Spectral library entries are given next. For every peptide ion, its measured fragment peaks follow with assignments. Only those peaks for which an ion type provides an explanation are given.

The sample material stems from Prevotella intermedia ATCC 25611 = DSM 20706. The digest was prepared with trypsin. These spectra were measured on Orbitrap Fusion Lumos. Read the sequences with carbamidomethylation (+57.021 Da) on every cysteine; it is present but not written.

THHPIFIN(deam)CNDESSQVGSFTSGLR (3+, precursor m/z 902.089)
110.071	7	Imm-H
120.081	7	Imm-F
175.119	8	y1
216.098	6	internal SQ
239.114	15	b2
275.080	4	internal CN
276.064	3	internal N(deam)C
358.162	6	b3-H2O
358.214	5	internal PIF
376.173	30	b3
432.256	6	y4
533.305	10	y5
586.310	13	b5
675.802	4	b11++
680.376	9	y6
705.384	8	a6
733.375	9	b6
767.405	15	y7
806.407	4	y8-H2O
824.427	100	y8
827.356	4	b14++
846.463	18	b7
923.494	48	y9
961.500	9	b8
1034.530	4	y10-NH3
1035.527	4	y10-NH3 M+1
1051.556	8	y10
1121.537	6	b9
1138.582	14	y11
1225.615	21	y12
1354.662	5	y13
1479.643	5	b12
Est. probability: 90%
Not ruled out: THHPIFINCN(deam)DESSQVGSFTSGLR, probability 5%